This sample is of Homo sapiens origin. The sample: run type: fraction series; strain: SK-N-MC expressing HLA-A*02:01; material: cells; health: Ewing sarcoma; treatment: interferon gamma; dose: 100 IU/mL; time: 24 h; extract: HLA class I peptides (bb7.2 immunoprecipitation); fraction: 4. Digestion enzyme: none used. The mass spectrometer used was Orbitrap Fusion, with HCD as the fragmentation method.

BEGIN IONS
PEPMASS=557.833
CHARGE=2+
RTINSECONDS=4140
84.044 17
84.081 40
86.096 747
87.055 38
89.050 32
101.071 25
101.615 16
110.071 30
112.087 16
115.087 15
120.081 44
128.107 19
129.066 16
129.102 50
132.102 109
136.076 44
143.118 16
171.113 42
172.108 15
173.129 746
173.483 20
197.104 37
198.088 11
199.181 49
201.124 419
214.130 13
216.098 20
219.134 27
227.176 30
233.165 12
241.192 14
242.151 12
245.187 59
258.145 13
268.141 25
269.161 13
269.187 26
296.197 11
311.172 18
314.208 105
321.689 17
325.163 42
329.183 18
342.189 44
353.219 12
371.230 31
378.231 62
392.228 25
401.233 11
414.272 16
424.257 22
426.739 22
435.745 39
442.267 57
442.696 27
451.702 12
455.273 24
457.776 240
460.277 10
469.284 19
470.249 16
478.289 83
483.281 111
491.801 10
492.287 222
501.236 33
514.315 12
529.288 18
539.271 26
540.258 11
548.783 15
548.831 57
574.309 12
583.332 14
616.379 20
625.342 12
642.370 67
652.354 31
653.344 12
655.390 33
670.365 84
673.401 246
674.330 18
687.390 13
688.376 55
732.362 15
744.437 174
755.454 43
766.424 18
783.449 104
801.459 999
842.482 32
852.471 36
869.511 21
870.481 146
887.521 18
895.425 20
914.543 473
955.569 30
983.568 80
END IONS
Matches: {"SLLGAGRQSLL": "99%"}
Mods: none
Theoretical neutral mass: 1113.6506 Da
Intensity explained: 81%
Bond coverage: 10 of 10
From protein: Bromodomain and WD repeat-containing protein 1 (BRWD1, Q9NSI6)
Stretches of unproven order: none
What each peak is: imm(Q-NH3) 84.044, imm(L/I) 86.096, imm(Q) 101.071, imm(R-NH3) 112.087, internal-GA 129.066, y1 132.102, internal-LG-CO 143.118, internal-LG 171.113, a2 173.129, internal-QS-H2O 198.088, b2 201.124, internal-GR 214.130, internal-QS 216.098, y2-H2O 227.176, internal-LGA 242.151, y2 245.187, b3-H2O 296.197, internal-QSL-H2O 311.172, b3 314.208, internal-QSL 329.183, internal-GRQ 342.189, b4-H2O 353.219, b4 371.230, b8++ 392.228, y8++ 401.233, a5 414.272, b5-H2O 424.257, b9-H2O++ 426.739, b9++ 435.745, b5 442.267, y9++ 457.776, y4 460.277, b10-H2O++ 483.281, b10++ 492.287, y10++ 514.315, p-H2O++ 548.831, y5 616.379, b7 655.390, y6 673.401, y7 744.437, a8 755.454, b8-NH3 766.424, b8 783.449, y8 801.459, a9 842.482, b9-H2O 852.471, b9 870.481, y9 914.543, a10 955.569, b10 983.568